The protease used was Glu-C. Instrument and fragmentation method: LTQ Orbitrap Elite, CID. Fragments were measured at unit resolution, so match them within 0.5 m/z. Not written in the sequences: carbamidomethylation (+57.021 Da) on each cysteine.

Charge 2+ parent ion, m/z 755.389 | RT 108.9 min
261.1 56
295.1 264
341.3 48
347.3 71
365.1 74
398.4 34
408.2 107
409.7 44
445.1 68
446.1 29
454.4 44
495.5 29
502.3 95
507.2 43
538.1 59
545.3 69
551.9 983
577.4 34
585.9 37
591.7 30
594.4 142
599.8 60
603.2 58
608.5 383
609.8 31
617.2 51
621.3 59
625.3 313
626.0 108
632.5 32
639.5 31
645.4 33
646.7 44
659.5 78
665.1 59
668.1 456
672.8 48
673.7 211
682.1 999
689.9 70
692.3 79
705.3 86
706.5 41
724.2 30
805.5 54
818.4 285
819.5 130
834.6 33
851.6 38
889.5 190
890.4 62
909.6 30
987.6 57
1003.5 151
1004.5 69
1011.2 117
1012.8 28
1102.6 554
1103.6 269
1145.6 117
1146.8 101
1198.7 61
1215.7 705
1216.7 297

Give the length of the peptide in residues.
The peptide is 13 residues long.

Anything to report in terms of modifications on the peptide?
No reportable modification.

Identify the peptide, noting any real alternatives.
HNIPDQIANVLFE 99%

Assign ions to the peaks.
682.1 -> b12++; 551.9 -> b10++; 1215.7 -> b11+; 1102.6 -> b10+; 608.5 -> b11++; 1216.7 -> b11+ M+1; 818.4 -> b7+; 1103.6 -> b10+ M+1; 295.1 -> y2+; 889.5 -> b8+; 1003.5 -> b9+; 819.5 -> b7+ M+1; 1145.6 -> y10+; 408.2 -> y3+; 502.3 -> b9++; 705.3 -> b6+; 692.3 -> y6+; 365.1 -> b3+; 347.3 -> b3-H2O+; 1004.5 -> b9+ M+1; 890.4 -> b8+ M+1; 1198.7 -> b11-NH3+; 621.3 -> y5+; 603.2 -> y5-H2O+; 805.5 -> y7+; 507.2 -> y4+; 706.5 -> b6+ M+1

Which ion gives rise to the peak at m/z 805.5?
m/z 805.5 = y7+; the last 7 residues (IANVLFE), charge 1+.